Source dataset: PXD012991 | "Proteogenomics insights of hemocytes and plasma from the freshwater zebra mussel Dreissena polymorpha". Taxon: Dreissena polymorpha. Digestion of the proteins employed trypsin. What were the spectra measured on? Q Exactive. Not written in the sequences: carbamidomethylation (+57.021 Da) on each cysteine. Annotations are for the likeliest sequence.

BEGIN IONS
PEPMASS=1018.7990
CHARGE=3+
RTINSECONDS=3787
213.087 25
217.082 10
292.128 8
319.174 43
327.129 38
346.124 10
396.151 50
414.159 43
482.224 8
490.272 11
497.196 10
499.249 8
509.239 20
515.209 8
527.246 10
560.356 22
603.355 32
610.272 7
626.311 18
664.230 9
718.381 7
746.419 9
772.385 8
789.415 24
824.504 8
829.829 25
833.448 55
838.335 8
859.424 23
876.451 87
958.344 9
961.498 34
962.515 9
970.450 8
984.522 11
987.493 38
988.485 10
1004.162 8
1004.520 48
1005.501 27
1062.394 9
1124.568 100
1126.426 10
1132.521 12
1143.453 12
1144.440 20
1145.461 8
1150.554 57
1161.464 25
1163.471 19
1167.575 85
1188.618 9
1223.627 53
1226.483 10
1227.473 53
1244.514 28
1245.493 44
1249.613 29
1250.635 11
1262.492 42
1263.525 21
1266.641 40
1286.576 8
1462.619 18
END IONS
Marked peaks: 319.174 -> y3, 490.272 -> y4, 603.355 -> y5, 718.381 -> y6, 789.415 -> y7, 876.451 -> y8, 1004.520 -> y9, 1167.575 -> y10, 1266.641 -> y11, 1062.394 -> b10, 1161.464 -> b11, 838.335 -> b16 2+, 772.385 -> y7-NH3, 859.424 -> y8-NH3, 987.493 -> y9-NH3, 1150.554 -> y10-NH3, 1249.613 -> y11-NH3, 988.485 -> y18-NH3 2+, 664.230 -> b7-NH3, 958.344 -> b9-NH3, 1143.453 -> b11-H2O, 1144.440 -> b11-NH3, 1245.493 -> b12-NH3, 829.829 -> b16-NH3 2+, 213.087 -> internal PD, 292.128 -> internal YQ, 327.129 -> internal PDN, 414.159 -> internal PDNS, 527.246 -> internal PDNSL, 626.311 -> internal PDNSLV
Proposed peptide: QDGGGEHM[Oxidation]FSVTPDNSLVYQSADLK[Carbamyl]GSR
How sure: toss-up